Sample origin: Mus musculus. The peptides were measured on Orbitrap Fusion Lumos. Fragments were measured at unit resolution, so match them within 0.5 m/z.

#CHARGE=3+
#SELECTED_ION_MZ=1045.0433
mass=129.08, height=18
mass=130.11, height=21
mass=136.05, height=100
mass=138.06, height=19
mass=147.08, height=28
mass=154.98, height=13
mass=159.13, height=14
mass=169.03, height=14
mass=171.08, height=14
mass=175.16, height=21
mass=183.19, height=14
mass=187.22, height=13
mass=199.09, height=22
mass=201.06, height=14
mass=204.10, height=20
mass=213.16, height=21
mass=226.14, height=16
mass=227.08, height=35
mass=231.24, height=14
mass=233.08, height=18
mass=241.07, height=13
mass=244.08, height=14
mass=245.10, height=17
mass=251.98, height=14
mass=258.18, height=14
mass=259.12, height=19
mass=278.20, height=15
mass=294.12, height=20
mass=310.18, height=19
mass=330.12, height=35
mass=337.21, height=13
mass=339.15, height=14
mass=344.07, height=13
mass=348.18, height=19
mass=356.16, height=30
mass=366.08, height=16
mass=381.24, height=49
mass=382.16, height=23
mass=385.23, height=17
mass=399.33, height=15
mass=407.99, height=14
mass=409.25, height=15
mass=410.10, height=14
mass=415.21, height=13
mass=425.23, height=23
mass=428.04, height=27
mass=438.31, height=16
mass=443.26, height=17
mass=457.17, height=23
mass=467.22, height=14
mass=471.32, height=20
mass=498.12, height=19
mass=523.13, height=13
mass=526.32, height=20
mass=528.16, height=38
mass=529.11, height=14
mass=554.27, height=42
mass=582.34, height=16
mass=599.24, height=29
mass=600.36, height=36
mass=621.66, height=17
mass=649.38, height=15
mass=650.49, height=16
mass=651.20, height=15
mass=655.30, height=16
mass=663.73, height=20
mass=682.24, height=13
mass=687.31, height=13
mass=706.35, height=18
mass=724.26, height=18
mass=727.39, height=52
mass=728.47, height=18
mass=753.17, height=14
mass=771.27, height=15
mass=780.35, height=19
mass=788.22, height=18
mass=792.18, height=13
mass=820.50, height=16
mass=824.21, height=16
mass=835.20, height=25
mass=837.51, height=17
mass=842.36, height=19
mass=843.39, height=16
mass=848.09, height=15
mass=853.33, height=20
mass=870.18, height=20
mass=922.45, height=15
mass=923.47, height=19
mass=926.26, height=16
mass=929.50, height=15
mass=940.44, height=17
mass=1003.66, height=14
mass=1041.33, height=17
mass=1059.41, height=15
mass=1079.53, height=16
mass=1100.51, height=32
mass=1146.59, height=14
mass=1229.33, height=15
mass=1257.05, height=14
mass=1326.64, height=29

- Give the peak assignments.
  129.08 = y(1)-H2O, 130.11 = y(1)-NH3, 147.08 = y(1), 227.08 = b(2)-NH3, 244.08 = b(2), 294.12 = y(2), 381.24 = y(3), 528.16 = y(4), 529.11 = y(4)+i, 599.24 = y(5), 727.39 = y(7), 753.17 = b(6)-NH3, 842.36 = y(8), 940.44 = y(17)^2, 1100.51 = y(10), 1146.59 = b(19)^2, 1326.64 = y(12)

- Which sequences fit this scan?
  QDEDS(+79.97)DS(+79.97)EMGPPTEEPEEEDGAAFSFK (prob. 90%); or QDEDS(+79.97)DSEMGPPT(+79.97)EEPEEEDGAAFSFK (prob. 5%)

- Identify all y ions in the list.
  y1, y2, y3, y4, y5, y7, y8, y10, y12 and y17.